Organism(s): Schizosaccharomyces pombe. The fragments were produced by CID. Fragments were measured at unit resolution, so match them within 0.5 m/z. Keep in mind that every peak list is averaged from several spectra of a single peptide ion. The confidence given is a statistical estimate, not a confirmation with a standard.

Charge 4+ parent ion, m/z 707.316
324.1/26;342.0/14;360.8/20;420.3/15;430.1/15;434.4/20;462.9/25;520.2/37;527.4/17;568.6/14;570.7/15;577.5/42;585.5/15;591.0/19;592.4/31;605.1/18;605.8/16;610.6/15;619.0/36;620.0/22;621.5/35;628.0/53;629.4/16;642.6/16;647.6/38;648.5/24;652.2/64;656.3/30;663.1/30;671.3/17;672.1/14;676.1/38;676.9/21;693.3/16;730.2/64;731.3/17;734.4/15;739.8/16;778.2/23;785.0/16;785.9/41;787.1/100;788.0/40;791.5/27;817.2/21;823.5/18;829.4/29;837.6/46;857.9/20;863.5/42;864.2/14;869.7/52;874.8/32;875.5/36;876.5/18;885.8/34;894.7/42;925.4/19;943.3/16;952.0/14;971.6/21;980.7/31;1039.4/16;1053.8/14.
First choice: GFHIHQFGDNTNGC(cam)TSAGPHFNPEGK
Posterior probability: 0.99
Backbone bonds with an ion: 14 of 25
Order taken from the database: G1-F2, G13-C14, T15-G18, P19-N22, P23-K26
Labelled peaks: y4 at 430.1, y8 at 925.4, y12(2+) at 621.5, y14(2+) +GC(cam) at 730.2, y15(2+) +N at 787.1, y16(2+) +T at 837.6, y17(2+) +N at 894.7, y19(2+) +GD at 980.7, y22(3+) +HQF at 791.5, y24(3+) +HI at 874.8, b3 +GFH at 342.0, b5 +IH at 592.4, b6(2+) +Q at 360.8, b7(2+) +F at 434.4, b8(2+) +G at 462.9, b9 +D at 1039.4, b9(2+) at 520.2, b10(2+) +N at 577.5, b11(2+) +T at 628.0, b3-18 at 324.1